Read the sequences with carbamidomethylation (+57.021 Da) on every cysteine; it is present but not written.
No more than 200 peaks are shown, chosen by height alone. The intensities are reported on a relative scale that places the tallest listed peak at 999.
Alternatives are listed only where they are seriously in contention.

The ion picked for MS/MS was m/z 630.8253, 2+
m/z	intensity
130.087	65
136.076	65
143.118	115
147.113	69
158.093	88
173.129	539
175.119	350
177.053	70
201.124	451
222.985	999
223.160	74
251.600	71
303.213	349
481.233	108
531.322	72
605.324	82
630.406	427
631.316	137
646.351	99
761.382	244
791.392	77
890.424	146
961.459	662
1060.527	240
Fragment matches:
- 158.09: y(1)-NH3
- 173.13: a(2)
- 175.12: y(1)
- 201.12: b(2)
- 303.21: y(2)
- 481.23: y(8)++
- 531.32: y(4)
- 646.35: y(5)
- 761.38: y(6)
- 890.42: y(7)
- 961.46: y(8)
- 1060.53: y(9)
Call: SIVAEDDLDKR - 99%
Modified residues: none
Formula: C52H89N15O21
Monoisotopic mass: 1259.6357 Da
Precursor mass error: +0.2 ppm
Intensity explained: 60%
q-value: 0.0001
Source protein: D-aminoacyl-tRNA deacylase (KK1_010712, A0A151TWK9)
Observed mass: 1259.636 Da
Order not fixed by the main ion series: S1-I2, L8-D9

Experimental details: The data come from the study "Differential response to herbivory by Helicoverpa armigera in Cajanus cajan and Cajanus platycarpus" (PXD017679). Sample organism: Cajanus cajan. Sample details: material: leaf. Proteins were subjected to digestion with trypsin. The data come from Q Exactive HF.